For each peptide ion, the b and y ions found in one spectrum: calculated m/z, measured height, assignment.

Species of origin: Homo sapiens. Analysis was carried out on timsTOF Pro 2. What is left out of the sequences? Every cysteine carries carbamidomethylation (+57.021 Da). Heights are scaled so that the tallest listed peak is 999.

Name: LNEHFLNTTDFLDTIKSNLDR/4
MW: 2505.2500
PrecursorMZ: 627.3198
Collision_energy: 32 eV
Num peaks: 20
228.134 999 b2
366.704 293 y6++
494.236 565 b4
517.273 130 y4
531.283 673 y9++
587.825 619 y10++
593.280 250 b10++
604.305 597 y5
641.304 662 b5
661.359 586 y11++
718.873 456 y12++
732.400 717 y6
754.388 337 b6
769.396 478 y13++
845.484 119 y7
868.431 239 b7
876.942 228 y15++
946.532 380 y8
1061.559 825 y9
1185.553 565 b10

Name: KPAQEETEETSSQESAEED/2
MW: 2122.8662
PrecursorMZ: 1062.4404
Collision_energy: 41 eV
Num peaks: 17
226.155 206 b2
263.087 428 y2
392.130 999 y3
463.167 777 y4
550.199 349 y5
679.242 333 y6
683.336 174 b6
784.384 159 b7
807.300 174 y7
913.426 159 b8
981.364 412 y9
1042.469 206 b9
1082.412 396 y10
1143.516 349 b10
1317.580 619 b12
1445.639 190 b13
1574.682 365 b14

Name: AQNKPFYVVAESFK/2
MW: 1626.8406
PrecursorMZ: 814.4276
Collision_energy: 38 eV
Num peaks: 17
200.103 388 b2
294.181 599 y2
314.146 270 b3
381.213 270 y3
442.241 129 b4
510.256 482 y4
581.293 999 y5
680.361 118 y6
779.430 529 y7
942.493 270 y8
948.494 118 b8
1047.562 388 b9
1186.614 823 y10
1314.709 118 y11
1334.674 717 b12
1428.752 400 y12
1481.742 306 b13

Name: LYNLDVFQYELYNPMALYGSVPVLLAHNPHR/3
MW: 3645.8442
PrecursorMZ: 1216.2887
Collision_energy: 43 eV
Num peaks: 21
391.198 362 b3
504.282 188 b4
577.333 565 y10++
619.309 709 b5
718.377 159 b6
731.370 854 y6
865.445 188 b7
986.533 999 y18++
993.504 333 b8
1043.554 362 y19++
1153.659 304 y10
1156.567 767 b9
1181.628 970 y21++
1246.149 565 y22++
1327.681 579 y23++
1391.710 463 y24++
1465.245 159 y25++
1514.779 376 y26++
1561.757 811 b12
1572.292 579 y27++
1685.856 145 y29++

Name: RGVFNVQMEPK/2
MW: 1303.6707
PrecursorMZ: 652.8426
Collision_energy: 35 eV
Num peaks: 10
244.166 708 y2
313.198 219 b3
504.249 531 y4
574.310 510 b5
673.378 677 b6
731.376 603 y6
801.437 385 b7
932.477 500 b8
1061.520 999 b9
1148.577 250 y10

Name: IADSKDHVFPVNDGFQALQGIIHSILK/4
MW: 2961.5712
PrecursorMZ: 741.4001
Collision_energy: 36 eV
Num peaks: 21
299.190 786 y5++
384.188 346 b7++
387.187 280 b4
460.313 559 y4
507.256 173 b9++
555.783 919 b10++
597.372 586 y5
605.317 293 b11++
630.309 146 b6
710.456 146 y6
719.852 293 b13++
748.362 346 b14++
767.368 186 b7
823.540 519 y7
866.437 133 b8
880.561 360 y8
927.018 506 y17++
975.544 200 y18++
1008.620 999 y9
1013.505 133 b9
1323.669 626 b12

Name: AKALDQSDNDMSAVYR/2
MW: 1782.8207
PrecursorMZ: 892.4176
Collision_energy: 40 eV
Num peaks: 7
508.288 999 y4
595.320 666 y5
726.360 333 y6
1058.475 605 b10
1070.457 818 y9
1157.489 818 y10
1400.575 303 y12